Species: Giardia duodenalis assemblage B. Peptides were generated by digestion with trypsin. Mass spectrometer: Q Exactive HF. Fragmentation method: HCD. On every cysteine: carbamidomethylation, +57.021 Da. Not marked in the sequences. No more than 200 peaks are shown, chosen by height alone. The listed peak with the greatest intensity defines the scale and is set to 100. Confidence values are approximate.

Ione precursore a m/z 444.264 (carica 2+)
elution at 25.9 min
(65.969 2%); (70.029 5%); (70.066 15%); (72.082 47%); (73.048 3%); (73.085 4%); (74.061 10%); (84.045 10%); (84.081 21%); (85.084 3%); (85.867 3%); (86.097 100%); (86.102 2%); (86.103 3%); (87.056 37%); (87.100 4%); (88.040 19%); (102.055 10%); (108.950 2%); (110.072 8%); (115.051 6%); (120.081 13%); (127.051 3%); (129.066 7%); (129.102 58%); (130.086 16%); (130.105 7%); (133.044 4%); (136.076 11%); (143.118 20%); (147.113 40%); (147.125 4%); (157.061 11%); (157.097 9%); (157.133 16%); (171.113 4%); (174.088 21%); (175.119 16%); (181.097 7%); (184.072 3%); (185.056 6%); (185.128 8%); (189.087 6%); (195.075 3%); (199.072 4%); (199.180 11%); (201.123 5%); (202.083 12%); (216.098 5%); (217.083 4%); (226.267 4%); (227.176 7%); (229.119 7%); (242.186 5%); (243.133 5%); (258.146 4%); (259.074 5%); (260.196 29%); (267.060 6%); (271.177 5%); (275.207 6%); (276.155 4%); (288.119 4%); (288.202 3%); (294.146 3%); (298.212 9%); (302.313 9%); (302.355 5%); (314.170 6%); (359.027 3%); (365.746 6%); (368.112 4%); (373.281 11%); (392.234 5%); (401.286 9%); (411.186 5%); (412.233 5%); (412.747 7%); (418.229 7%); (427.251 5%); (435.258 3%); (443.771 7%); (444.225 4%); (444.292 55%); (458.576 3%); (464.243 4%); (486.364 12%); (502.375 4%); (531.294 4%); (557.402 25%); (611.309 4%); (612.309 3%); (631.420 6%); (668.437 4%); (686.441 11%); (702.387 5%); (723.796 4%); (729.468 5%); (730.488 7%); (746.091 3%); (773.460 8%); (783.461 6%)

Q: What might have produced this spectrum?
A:
* NSEALILK - 0.99

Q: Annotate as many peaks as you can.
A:
imm(E-H2O)	84.045
imm(K-NH3)	84.081
imm(K-NH3) M+1	85.084
imm(L/I)	86.097
a1	87.056
imm(E)	102.055
y1-H2O	129.102
y1-NH3	130.086
y1-H2O M+1	130.105
y1	147.113
a2	174.088
b2-H2O	184.072
b2-NH3	185.056
b2	202.083
y2-H2O	242.186
y2	260.196
SEA internal	288.119
ALI internal	298.212
EAL internal	314.170
y3	373.281
p-H2O++	435.258
y4	486.364
y5	557.402
b6-NH3	611.309
y6-H2O	668.437
y6	686.441

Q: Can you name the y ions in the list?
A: y1, y2, y3, y4, y5 and y6.

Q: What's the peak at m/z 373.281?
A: The annotation at m/z 373.281 is y3, which stands for the last 3 residues (ILK), charge 1+.